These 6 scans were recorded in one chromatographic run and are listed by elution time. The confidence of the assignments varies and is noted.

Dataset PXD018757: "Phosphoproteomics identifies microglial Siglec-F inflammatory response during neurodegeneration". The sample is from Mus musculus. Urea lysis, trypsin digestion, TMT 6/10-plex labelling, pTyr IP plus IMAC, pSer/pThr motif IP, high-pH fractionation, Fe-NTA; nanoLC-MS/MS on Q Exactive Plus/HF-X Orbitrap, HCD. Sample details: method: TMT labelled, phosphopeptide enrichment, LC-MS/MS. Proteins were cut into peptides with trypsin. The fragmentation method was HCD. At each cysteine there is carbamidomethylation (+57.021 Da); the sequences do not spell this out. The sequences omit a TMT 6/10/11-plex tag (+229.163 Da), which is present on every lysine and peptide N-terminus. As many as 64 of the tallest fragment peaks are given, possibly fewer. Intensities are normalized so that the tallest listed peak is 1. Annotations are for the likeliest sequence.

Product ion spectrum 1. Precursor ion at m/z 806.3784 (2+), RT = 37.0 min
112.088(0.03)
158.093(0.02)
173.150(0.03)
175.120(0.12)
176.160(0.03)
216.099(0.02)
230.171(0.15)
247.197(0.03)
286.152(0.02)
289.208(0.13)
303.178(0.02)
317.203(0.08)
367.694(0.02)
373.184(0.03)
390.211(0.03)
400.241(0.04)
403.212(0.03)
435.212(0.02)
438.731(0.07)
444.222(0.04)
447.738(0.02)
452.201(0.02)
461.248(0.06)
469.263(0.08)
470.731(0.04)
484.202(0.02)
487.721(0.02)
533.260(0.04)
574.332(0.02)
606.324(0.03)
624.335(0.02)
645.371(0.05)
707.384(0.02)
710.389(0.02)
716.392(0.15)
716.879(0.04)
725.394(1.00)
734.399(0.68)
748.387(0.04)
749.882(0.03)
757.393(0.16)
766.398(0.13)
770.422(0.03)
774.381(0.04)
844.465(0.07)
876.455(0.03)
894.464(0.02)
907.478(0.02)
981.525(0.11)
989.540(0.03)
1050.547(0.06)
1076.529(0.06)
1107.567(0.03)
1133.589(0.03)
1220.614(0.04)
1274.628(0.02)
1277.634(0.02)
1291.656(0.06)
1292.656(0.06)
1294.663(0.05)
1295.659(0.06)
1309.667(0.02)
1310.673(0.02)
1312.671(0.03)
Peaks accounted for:
- y1 +R, 175.120
- y2 +Q, 303.178
- y3 +S, 390.211
- y4 +A, 461.248
- y5 +I, 574.332
- y6 +A, 645.371
- y8 +QA, 844.465
- y9 +H, 981.525
- b1 +S, 317.203
- b6++, 484.202
- y1-NH3, 158.093
- y2-NH3, 286.152
- y3-NH3, 373.184
- y4-NH3, 444.222
- y10-H3PO4, 1050.547
- b2-CH4SO, 400.241
- b3-H3PO4, 533.260
- b6-H3PO4++, 435.212
- b7-H3PO4++, 470.731
- a1, 289.208
- precursor-H3PO4++, 757.393
- precursor-CH4SO++, 774.381
- immonium R-NH3, 112.088
- whole tag, 230.171
Sequence: SM(ox)S(ph)HQAAIASQR
Est. probability: 95%
Alternative assignments: none
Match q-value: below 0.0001 | From protein: Vacuolar protein sorting-associated protein 26B (Vps26b, Q8C0E2) | Residues: 302-313

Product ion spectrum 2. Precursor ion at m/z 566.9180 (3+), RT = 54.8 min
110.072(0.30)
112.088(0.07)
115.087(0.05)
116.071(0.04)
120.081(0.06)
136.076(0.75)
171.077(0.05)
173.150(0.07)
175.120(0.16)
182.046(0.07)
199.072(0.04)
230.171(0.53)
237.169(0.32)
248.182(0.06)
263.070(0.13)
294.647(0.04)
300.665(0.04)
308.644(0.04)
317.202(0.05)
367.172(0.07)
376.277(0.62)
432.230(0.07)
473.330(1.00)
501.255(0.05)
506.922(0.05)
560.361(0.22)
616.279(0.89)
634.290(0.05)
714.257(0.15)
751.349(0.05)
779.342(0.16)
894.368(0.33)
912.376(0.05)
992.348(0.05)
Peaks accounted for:
- y1 +K, 376.277
- y2 +P, 473.330
- y2++, 237.169
- y3 +S, 560.361
- b1 +S, 317.202
- b2 +D, 432.230
- b4 +S(ph)D, 714.257
- b6 +YD, 992.348
- b3-H3PO4, 501.255
- b4-H3PO4, 616.279
- b5-H3PO4, 779.342
- b6-H3PO4, 894.368
- int(DM(ox)), 263.070
- immonium Y, 136.076
- whole tag, 230.171
Sequence: SDS(ph)DYDM(ox)SPK
Est. probability: 99%
Alternative assignments: none
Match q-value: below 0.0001 | From protein: 3',5'-cyclic-AMP phosphodiesterase 4A (Pde4a, O89084) | Residues: 145-154

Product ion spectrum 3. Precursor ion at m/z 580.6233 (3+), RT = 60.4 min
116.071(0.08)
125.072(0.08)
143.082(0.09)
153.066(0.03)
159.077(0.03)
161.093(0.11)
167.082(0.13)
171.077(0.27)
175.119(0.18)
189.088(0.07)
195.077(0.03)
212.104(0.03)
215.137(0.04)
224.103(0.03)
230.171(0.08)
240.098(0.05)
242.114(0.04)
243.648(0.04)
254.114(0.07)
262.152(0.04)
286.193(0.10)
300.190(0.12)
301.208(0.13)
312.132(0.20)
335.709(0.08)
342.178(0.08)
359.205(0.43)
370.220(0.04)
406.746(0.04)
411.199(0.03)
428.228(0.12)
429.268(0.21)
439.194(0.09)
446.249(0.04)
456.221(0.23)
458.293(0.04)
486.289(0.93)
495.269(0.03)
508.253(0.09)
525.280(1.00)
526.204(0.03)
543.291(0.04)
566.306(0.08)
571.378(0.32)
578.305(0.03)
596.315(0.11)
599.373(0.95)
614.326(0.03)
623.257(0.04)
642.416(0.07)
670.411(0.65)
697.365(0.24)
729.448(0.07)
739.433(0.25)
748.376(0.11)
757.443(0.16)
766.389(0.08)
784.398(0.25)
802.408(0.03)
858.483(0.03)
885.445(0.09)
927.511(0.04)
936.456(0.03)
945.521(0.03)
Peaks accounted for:
- y1 +R, 175.119
- y2 +S, 262.152
- y3 +P, 359.205
- y4 +S(ph), 526.204
- y5 +P, 623.257
- y5++, 312.132
- b1 +A, 301.208
- b2 +Q, 429.268
- b3 +G, 486.289
- b4 +L, 599.373
- b5 +A, 670.411
- b6 +S, 757.443
- b7 +T, 858.483
- b8 +S, 945.521
- y3-NH3, 342.178
- y4-H3PO4, 428.228
- y5-H3PO4, 525.280
- y6-H3PO4, 596.315
- y7-H3PO4, 697.365
- y8-H3PO4, 784.398
- y9-H3PO4, 885.445
- b6-H2O, 739.433
- b8-H2O, 927.511
- a3, 458.293
- a4, 571.378
- a5, 642.416
- a6, 729.448
- int(AS), 159.077
- int(ST-CO), 161.093
- int(ST-H2O), 171.077
- int(ST), 189.088
- whole tag, 230.171
Sequence: AQGLASTSTAPS(ph)PSR
Est. probability: 99%
Alternative assignments: none
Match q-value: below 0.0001 | From protein: AN1-type zinc finger protein 2B (Zfand2b, Q91X58) | Residues: 152-166

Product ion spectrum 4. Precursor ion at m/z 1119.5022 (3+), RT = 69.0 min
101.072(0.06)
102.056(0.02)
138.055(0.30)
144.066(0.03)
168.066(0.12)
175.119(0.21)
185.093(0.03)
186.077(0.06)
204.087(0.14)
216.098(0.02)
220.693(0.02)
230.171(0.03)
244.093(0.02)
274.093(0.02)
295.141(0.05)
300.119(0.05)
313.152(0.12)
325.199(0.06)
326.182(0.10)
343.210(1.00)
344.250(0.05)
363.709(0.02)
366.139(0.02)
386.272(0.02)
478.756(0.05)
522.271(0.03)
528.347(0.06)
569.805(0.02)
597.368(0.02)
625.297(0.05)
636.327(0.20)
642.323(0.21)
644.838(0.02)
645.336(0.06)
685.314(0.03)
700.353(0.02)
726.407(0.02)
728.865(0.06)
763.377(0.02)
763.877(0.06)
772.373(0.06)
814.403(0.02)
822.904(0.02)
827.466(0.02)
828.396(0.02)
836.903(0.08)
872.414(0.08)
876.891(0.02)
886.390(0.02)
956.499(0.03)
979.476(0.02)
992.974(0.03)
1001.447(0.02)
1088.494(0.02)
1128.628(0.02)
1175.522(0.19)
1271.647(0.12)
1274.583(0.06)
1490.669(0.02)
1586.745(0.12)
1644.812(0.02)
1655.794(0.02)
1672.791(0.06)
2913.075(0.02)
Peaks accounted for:
- y1 +R, 175.119
- y3 +PA, 343.210
- y6 +PSD, 642.323
- y8 +TE, 872.414
- y9 +E, 1001.447
- y10 +S, 1088.494
- y11 +S, 1175.522
- y12 +V, 1274.583
- y15 +PSQ, 1586.745
- b1 +R, 386.272
- b3 +AA, 528.347
- b10++, 685.314
- y3-H2O, 325.199
- y3-NH3, 326.182
- y6-NH3, 625.297
- y6-NH3++, 313.152
- b4-H3PO4, 597.368
- b5-H3PO4, 726.407
- b5-H3PO4++, 363.709
- b6-H3PO4, 827.466
- b7-H3PO4, 956.499
- b7-H3PO4++, 478.756
- b8-H3PO4++, 522.271
- b10-H3PO4, 1271.647
- b10-H3PO4++, 636.327
- b11-H3PO4++, 700.353
- b12-H3PO4++, 728.865
- b14-H3PO4, 1672.791
- b14-H3PO4++, 836.903
- b14-H2O++, 876.891
- b17-H3PO4++, 992.974
- int(PS), 185.093
- int(SQ), 216.098
- int(DQ), 244.093
- int(PSD), 300.119
- immonium Q, 101.072
- immonium E, 102.056
- whole tag, 230.171
Sequence: RAAS(ph)ETESLDQGSEPSQVSSETEPSDPAR
Est. probability: 95%
Alternative assignments: none
From protein: E3 ubiquitin-protein ligase HECW2 (Hecw2, Q6I6G8) | Residues: 593-621

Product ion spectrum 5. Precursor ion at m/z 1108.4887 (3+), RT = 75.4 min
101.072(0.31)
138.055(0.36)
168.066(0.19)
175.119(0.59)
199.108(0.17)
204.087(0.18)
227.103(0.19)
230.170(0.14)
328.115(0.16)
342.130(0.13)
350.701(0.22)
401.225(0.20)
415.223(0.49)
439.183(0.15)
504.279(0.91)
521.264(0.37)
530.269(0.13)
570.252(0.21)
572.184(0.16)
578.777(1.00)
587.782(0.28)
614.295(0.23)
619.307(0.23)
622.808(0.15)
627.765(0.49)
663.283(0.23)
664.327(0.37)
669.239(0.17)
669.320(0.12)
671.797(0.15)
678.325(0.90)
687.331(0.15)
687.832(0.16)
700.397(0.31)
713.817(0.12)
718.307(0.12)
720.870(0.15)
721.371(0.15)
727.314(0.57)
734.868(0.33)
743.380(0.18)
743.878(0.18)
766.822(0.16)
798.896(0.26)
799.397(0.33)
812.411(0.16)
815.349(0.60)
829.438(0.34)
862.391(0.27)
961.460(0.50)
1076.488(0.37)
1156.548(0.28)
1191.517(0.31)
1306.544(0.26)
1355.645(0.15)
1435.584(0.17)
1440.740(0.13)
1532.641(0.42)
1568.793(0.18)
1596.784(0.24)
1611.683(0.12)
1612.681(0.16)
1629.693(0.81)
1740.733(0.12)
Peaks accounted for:
- y1 +R, 175.119
- y4 +TVE, 504.279
- y5 +D, 619.307
- y7 +NE, 862.391
- y8 +V, 961.460
- y9 +D, 1076.488
- y10 +D, 1191.517
- y11 +D, 1306.544
- y12 +E, 1435.584
- y13 +P, 1532.641
- y13++, 766.822
- y14 +P, 1629.693
- y14++, 815.349
- b8++, 570.252
- b9++ +D, 627.765
- b10++ +A, 663.283
- b11++ +Q, 727.314
- y14-H2O, 1611.683
- y15-NH3, 1740.733
- b5-H3PO4, 700.397
- b5-H3PO4++, 350.701
- b6-H3PO4, 829.438
- b6-H3PO4++, 415.223
- b8-H3PO4++, 521.264
- b9-H3PO4, 1156.548
- b9-H3PO4++, 578.777
- b10-H3PO4++, 614.295
- b11-H3PO4, 1355.645
- b11-H3PO4++, 678.325
- b12-H3PO4++, 734.868
- b13-H3PO4, 1596.784
- b13-H3PO4++, 798.896
- int(EP-CO), 199.108
- int(EP), 227.103
- int(PDD), 328.115
- int(EPD), 342.130
- int(PPED), 439.183
- int(PEDDD), 572.184
- int(PPEDDD), 669.239
- immonium Q, 101.072
- whole tag, 230.170
- b13-H3PO4++ isotope, 799.397
- y14-H2O isotope, 1612.681
Sequence: TSRGS(ph)EPDDAQLQPPEDDDVNEDTVER
Est. probability: 40%
Alternative assignments: T(ph)SRGSEPDDAQLQPPEDDDVNEDTVER (40%); TS(ph)RGSEPDDAQLQPPEDDDVNEDTVER (15%)
From protein: RELT-like protein 2 (Rell2, Q8BRJ3) | Residues: 48-74

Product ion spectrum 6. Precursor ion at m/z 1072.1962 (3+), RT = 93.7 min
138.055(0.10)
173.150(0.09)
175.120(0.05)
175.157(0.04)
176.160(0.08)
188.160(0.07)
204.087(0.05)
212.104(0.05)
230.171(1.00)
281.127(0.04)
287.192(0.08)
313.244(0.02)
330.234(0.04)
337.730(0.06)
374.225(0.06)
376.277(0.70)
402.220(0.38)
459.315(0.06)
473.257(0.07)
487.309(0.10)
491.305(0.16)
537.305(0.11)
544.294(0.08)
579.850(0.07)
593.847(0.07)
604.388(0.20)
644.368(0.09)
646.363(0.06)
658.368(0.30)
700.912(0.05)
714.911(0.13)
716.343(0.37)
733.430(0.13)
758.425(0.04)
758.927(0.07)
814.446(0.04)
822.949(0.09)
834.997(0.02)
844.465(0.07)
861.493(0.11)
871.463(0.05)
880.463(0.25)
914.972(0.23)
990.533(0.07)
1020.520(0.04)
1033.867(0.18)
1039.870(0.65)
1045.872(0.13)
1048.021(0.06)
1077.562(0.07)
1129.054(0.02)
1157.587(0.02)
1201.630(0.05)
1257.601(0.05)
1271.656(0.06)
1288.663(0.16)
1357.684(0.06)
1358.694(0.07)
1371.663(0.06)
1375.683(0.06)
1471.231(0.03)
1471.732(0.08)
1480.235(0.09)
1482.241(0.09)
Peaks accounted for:
- y1 +K, 376.277
- y2 +D, 491.305
- y3 +L, 604.388
- y4 +E, 733.430
- y5 +Q, 861.493
- y6 +E, 990.533
- y7 +S, 1077.562
- y9 +PN, 1288.663
- y20++, 1371.663
- b1 +G, 287.192
- b2 +D, 402.220
- b3 +A, 473.257
- b4 +A, 544.294
- b6 +GD, 716.343
- b7++ +K, 537.305
- b8++ +L, 593.847
- b9++ +E, 658.368
- b10++ +L, 714.911
- b11++ +S, 758.425
- b12++ +E, 822.949
- b13++ +D, 880.463
- y5-NH3, 844.465
- y10-H3PO4, 1357.684
- b13-H2O++, 871.463
- b14-H3PO4++, 914.972
- b16-H3PO4++, 1020.520
- a2, 374.225
- int(PN), 212.104
- whole tag, 230.171
- b11++ isotope, 758.927
- y10-H3PO4 isotope, 1358.694
Sequence: GDAAGDKLELSEDS(ph)PNSEQELDK
Est. probability: 99%
Alternative assignments: none